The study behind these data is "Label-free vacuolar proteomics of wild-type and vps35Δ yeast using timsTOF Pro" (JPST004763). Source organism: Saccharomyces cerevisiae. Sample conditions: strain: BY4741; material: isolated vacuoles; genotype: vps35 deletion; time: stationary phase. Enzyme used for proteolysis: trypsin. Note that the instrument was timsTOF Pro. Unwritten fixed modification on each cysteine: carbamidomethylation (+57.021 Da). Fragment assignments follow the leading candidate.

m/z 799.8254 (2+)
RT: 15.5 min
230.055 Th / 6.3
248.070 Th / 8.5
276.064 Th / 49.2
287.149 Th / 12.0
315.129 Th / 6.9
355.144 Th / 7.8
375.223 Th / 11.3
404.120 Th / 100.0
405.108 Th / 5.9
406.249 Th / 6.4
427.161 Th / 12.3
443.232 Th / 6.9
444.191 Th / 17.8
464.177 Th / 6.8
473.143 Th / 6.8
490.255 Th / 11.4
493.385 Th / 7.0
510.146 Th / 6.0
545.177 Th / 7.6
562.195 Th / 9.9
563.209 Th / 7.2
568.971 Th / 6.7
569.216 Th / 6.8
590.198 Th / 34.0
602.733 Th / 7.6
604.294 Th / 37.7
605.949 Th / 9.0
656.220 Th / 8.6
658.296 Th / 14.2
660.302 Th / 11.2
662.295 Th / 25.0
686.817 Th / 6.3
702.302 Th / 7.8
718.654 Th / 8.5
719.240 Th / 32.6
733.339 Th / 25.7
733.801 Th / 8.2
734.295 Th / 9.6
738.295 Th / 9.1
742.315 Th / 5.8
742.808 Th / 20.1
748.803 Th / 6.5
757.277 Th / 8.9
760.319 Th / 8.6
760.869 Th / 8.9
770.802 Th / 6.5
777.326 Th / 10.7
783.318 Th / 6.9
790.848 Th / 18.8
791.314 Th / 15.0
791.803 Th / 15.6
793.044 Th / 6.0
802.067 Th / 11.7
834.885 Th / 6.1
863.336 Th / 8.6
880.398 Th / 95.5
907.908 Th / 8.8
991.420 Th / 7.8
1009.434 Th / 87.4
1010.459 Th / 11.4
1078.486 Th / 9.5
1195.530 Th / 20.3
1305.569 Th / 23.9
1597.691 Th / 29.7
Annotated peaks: a2 (248.070), b2 (276.064), y3 (375.223), b3 (404.120), y4 (490.255), b4 (590.198), y5 (604.294), y10^2 (662.295), b5 (719.240), y6 (733.339), y11-NH3^2 (733.801), y11^2 (742.315), parent-NH3^2 (791.314), y7 (880.398), y8-H2O (991.420), y8 (1009.434), y9 (1195.530), y10-H2O (1305.569)
Putative IDs: {"DCQWEFENDVEK": "99%"}
Modified residues: only the fixed ones
Formula: C68H95N17O26S
Calculated mass: 1597.6355 Da
Species: Saccharomyces cerevisiae
Neutral mass: 1597.636 Da
Residues whose order the peaks leave open: V10-K12